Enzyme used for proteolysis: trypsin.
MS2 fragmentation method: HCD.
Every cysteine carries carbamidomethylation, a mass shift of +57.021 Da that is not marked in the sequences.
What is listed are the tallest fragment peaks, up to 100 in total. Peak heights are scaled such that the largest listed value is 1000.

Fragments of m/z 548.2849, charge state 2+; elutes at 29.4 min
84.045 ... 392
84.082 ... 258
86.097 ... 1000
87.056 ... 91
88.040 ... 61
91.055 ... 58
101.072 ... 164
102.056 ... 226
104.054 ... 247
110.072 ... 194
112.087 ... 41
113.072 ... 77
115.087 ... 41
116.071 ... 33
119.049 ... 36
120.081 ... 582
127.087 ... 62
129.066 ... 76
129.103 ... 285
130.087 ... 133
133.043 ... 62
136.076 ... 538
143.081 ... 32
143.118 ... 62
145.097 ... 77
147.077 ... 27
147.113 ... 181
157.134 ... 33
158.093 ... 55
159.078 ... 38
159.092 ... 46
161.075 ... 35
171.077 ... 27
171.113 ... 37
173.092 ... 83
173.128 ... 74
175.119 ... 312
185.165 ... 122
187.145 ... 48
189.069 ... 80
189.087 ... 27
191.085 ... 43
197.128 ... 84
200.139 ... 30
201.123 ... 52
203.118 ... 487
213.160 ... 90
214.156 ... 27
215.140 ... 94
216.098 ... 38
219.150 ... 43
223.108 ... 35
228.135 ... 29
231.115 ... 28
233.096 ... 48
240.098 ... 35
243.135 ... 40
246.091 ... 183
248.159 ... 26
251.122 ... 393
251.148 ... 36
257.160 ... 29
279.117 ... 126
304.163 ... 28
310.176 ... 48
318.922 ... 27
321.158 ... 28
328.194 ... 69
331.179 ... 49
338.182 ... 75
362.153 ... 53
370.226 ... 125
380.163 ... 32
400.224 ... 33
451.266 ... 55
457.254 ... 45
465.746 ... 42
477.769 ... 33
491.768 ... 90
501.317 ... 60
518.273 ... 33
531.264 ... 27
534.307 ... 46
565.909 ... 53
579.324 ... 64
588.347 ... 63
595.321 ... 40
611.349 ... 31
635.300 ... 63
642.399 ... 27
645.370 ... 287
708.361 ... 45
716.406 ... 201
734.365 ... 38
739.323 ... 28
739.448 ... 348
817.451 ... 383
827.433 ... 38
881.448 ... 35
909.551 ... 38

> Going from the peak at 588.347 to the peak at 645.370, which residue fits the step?
gap=57.023; residue=glycine (G); residue mass=57.021

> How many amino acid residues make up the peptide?
Its length is 11 residues.

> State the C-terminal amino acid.
Arginine, symbol R.

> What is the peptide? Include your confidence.
FMTAGSGGIVR
Certainty: 0.99
Next best: none close

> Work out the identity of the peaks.
- 175.119: y1
- 501.317: y5
- 588.347: y6
- 645.370: y7
- 716.406: y8
- 817.451: y9
- 279.117: b2
- 380.163: b3
- 158.093: y1-NH3
- 257.160: y2-NH3
- 400.224: y9-H2O++
- 465.746: y10-H2O++
- 362.153: b3-H2O
- 251.122: a2
- 216.098: int. AGS
- 228.135: int. GGI
- 86.097: imm L/I
- 104.054: imm M
- 112.087: imm R-NH3
- 120.081: imm F

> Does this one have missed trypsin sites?
Zero.

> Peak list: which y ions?
y1, y5, y6, y7, y8 and y9.

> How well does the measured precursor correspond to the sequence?
theoretical_mz=548.2844; error=+0.9 ppm.